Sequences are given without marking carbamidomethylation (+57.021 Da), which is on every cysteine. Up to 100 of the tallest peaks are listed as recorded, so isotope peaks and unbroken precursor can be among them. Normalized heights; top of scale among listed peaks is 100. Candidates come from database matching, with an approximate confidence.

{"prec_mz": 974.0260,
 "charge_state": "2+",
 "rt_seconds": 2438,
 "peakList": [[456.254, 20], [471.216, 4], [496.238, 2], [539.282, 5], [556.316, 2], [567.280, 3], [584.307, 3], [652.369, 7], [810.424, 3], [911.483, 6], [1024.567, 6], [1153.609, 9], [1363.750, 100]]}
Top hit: GLANDLPLELTGTPVPPS(+27.99)K
Match probability: 40%
Fragment matches:
456.25	y4
652.37	y6 +PV
810.42	y8 +GT
911.48	y9 +T
1024.57	y10 +L
1153.61	y11 +E
1363.75	y13 +PL
471.22	b5
584.31	b6 +L
567.28	b6-NH3

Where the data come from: Biological source: Arabidopsis thaliana. Recorded for this sample: strain: Col-0; time: 2.5 weeks growth; medium: soil, 16 hour photoperiod. Proteins were cut into peptides with trypsin. MS used: Q Exactive.